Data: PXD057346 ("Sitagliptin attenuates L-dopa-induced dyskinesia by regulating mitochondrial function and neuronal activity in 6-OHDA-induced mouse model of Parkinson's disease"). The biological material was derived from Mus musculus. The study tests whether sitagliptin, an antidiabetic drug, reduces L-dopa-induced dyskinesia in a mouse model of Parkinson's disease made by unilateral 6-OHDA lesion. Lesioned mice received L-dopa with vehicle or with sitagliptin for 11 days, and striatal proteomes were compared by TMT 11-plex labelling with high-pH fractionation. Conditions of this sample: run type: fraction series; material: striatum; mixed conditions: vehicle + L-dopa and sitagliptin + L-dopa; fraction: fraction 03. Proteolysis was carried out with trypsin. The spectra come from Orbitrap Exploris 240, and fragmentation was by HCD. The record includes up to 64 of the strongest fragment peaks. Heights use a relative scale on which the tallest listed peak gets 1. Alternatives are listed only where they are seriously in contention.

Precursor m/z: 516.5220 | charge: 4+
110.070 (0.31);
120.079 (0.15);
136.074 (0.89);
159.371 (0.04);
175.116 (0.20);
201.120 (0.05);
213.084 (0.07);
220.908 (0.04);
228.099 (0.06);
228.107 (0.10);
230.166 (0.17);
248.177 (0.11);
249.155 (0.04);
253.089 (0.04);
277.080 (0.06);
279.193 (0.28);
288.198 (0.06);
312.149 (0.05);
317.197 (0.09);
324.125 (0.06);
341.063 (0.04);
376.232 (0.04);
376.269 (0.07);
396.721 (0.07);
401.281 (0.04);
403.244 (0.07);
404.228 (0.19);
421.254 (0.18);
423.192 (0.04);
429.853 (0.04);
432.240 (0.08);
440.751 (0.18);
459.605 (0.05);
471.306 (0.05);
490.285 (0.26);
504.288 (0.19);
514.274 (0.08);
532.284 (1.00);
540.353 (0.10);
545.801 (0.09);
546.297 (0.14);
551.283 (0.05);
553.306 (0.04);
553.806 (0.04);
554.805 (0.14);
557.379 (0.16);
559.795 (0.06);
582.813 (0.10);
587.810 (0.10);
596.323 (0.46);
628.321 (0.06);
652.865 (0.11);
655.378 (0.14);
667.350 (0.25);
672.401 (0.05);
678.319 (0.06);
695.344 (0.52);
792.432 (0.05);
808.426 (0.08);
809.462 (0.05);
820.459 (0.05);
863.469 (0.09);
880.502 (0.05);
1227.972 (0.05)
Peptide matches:
* [TMT6plex]-SSQYLM[Oxidation]EVAHDLRLR | 99%
Molecular formula: C86[13C]4H148N25[15N]O27S
Theoretical neutral mass: 2062.0832 Da
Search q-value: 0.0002
Protein: Leucine--tRNA ligase, cytoplasmic (Lars1, Q8BMJ2)
Location: 900-914
Organism: Mus musculus
Observed mass: 2062.059 Da
Order not fixed by the main ion series: L12-R13
Explained peaks: 175.12 -> y1, 288.20 -> y2, 557.38 -> y4, 279.19 -> y4^2, 672.40 -> y5, 809.46 -> y6, 880.50 -> y7, 440.75 -> y7^2, 490.29 -> y8^2, 554.81 -> y9^2, 628.32 -> y10^2, 317.20 -> b1, 404.23 -> b2, 532.28 -> b3, 695.34 -> b4, 808.43 -> b5, 540.35 -> y4-17, 655.38 -> y5-17, 792.43 -> y6-17, 396.72 -> y6-17^2, 863.47 -> y7-17, 432.24 -> y7-17^2, 545.80 -> y9-18^2, 546.30 -> y9-17^2, 596.32 -> y10-64^2, 514.27 -> b3-18, 678.32 -> b4-17, 376.23 -> a2, 504.29 -> a3, 667.35 -> a4, 253.09 -> internal HD, 277.08 -> internal M[Oxidation]E, 324.13 -> internal AHD, 423.19 -> internal VAHD, 110.07 -> imm. H, 136.07 -> imm. Y, 230.17 -> intact tag